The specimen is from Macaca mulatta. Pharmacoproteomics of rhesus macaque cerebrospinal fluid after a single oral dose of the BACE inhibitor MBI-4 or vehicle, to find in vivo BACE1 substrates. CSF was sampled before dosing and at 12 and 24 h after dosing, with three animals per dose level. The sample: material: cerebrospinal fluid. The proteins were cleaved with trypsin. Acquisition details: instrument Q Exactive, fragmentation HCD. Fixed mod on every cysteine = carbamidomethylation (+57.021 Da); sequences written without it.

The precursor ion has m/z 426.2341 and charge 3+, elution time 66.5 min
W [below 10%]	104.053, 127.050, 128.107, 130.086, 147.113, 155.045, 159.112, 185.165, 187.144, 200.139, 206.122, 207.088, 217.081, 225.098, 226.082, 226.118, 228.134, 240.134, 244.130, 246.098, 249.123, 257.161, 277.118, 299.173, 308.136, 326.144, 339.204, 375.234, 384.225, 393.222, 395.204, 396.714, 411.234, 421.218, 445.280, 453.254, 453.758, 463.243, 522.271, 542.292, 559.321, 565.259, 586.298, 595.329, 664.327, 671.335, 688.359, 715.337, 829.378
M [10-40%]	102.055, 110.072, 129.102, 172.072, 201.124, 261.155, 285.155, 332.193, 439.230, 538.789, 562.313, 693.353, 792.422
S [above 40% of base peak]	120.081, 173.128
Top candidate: SLGNIVMVCRK (high)
Modifications: only the fixed ones
Chemical formula: C53H97N17O15S2
Matched intensity: 46%
Bond coverage: 8 of 10
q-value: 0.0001
Neutral mass: 1275.680 Da
Order not shown by the fragments: G3-N4, C9-R10
Labelled peaks: 147.11: y1+ | 463.24: y3+ | 562.31: y4+ | 693.35: y5+ | 792.42: y6+ | 396.71: y6++ | 453.25: y7++ | 538.79: y9++ | 595.33: y10++ | 201.12: b2+ | 129.10: y1-H2O+ | 130.09: y1-NH3+ | 240.13: b3-H2O+ | 173.13: a2+ | 285.16: internal-LGN | 384.23: internal-GNIV | 104.05: immonium M | 453.76: y7++ iso1
Further peaks fit a co-eluting peptide: HSTIFENLANK/3 at m/z 425.22, with 225.10: b2+ | 261.16: y2+ | 326.14: b3+ | 332.19: y3+ | 439.23: b4+ | 445.28: y4+ | 559.32: y5+ | 586.30: b5+ | 688.36: y6+ | 715.34: b6+ | 829.38: b7+